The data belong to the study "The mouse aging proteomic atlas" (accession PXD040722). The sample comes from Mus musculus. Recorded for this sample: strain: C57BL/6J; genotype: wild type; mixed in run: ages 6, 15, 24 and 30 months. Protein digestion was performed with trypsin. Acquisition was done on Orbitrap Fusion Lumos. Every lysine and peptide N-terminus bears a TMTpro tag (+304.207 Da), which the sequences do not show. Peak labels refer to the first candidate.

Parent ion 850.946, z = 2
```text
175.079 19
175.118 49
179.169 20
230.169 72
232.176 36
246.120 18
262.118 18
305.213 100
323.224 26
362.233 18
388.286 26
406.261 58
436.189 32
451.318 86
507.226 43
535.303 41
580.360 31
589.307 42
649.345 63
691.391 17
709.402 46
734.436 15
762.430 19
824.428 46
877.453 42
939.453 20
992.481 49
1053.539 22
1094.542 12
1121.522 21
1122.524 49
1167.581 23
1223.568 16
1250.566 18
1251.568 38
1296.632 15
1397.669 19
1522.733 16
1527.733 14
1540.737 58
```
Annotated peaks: 451.318 [y1 +K], 580.360 [y2 +E], 709.402 [y3 +E], 824.428 [y4 +D], 939.453 [y5 +D], 406.261 [b1 +T], 535.303 [b2 +E], 649.345 [b3 +N], 762.430 [b4 +L], 877.453 [b5 +D], 992.481 [b6 +D], 1121.522 [b7 +E], 1250.566 [b8 +E], 691.391 [y3-H2O], 734.436 [a4], 305.213 [cleaved tag]
Putative peptide: TENLDDEEK [near certain]
PTMs: only the fixed ones; Matched intensity: 49%; Cleavages seen: 8 of 8; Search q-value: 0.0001; Taxon: Mus musculus; Observed mass: 1699.877 Da